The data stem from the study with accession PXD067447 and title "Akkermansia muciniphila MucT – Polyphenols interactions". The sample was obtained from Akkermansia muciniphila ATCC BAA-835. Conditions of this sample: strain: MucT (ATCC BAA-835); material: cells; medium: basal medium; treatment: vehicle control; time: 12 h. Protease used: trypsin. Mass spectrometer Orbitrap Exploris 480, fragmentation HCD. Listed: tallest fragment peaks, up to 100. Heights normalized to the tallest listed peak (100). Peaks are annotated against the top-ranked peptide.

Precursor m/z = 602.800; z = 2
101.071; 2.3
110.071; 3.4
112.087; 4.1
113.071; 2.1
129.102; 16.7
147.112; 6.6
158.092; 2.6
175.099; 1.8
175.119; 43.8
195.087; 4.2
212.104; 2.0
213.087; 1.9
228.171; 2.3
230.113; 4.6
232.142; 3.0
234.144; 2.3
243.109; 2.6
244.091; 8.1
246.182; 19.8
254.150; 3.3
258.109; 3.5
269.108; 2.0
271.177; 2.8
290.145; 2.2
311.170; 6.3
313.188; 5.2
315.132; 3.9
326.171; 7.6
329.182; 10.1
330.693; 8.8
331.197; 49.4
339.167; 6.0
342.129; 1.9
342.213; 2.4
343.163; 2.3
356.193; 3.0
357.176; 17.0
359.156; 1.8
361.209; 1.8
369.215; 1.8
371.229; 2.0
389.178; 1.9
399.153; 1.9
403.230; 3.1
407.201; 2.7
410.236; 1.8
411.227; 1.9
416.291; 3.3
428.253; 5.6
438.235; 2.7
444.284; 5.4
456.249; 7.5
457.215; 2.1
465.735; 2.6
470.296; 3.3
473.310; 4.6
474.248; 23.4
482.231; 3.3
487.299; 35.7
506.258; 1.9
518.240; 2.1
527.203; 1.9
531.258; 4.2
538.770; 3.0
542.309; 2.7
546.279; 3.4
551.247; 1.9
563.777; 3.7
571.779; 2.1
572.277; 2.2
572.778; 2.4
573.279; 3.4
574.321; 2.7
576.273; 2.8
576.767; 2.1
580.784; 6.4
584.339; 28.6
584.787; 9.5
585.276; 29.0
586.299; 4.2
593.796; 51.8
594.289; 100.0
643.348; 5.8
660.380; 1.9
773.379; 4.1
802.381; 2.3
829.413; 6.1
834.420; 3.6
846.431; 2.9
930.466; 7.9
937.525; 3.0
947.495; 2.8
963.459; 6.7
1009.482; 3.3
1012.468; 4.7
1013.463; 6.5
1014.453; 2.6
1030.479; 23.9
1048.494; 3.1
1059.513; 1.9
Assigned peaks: 175.119 -> y1 +R, 290.145 -> y2 +D, 403.230 -> y3 +L, 660.380 -> y5 +TR, 330.693 -> y5++, 947.495 -> y8 +TGE, 474.248 -> y8++, 538.770 -> y9++ +E, 258.109 -> b2 +QE, 359.156 -> b3 +T, 1030.479 -> b9, 158.092 -> y1-NH3, 542.309 -> y4-NH3, 643.348 -> y5-NH3, 829.413 -> y7-NH3, 930.466 -> y8-NH3, 465.735 -> y8-NH3++, 1059.513 -> y9-NH3, 342.129 -> b3-NH3, 399.153 -> b4-NH3, 1012.468 -> b9-H2O, 1013.463 -> b9-NH3, 101.071 -> a1, 230.113 -> a2, 593.796 -> parent-H2O++, 594.289 -> parent-NH3++, 112.087 -> immonium R-NH3
Interpretation: QETGETRLDR
Confidence: confident, 99%
Runners-up: none
Modified residues: none
Bond coverage: 7 of 9
From protein: Alpha-1,3-galactosidase B (glaB, B2UNU8)
Protein positions: 81-90
Taxon: Akkermansia muciniphila
Order not shown by the fragments: G4-E5, T6-R7